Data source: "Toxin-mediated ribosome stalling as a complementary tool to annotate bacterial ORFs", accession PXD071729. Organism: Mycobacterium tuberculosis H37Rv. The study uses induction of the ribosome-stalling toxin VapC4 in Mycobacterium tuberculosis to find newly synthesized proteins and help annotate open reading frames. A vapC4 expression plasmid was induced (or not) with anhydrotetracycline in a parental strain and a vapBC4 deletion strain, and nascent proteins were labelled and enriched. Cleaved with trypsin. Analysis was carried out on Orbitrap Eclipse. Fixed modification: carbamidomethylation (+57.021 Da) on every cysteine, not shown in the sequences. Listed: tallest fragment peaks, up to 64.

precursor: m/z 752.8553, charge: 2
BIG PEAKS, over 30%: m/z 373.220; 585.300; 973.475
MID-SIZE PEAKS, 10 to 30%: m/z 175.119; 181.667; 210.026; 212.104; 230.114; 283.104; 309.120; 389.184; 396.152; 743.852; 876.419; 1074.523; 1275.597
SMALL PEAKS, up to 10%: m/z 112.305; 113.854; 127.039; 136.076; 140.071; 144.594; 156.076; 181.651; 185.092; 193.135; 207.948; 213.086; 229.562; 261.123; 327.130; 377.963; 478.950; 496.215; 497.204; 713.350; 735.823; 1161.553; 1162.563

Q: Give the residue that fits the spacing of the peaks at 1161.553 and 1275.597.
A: Observed 114.044, residue mass 114.043, matched to asparagine (N).

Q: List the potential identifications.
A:
1. QTNSTPYQPDPTR (prob. 99%)

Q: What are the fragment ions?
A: Y immonium (136.076), y1 (175.119), b2-H2O (212.104), b2-NH3 (213.086), b2 (230.114), internal-PY (261.123), b3-NH3 (327.130), y3 (373.220), internal-PYQ (389.184), y5 (585.300), parent-H2O++ (743.852), y7 (876.419), y8 (973.475), y9 (1074.523), y10 (1161.553), y10 isotope (1162.563), y11 (1275.597)

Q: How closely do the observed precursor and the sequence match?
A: The computed m/z is 752.8550; the error is therefore +0.4 ppm.

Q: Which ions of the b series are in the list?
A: b2.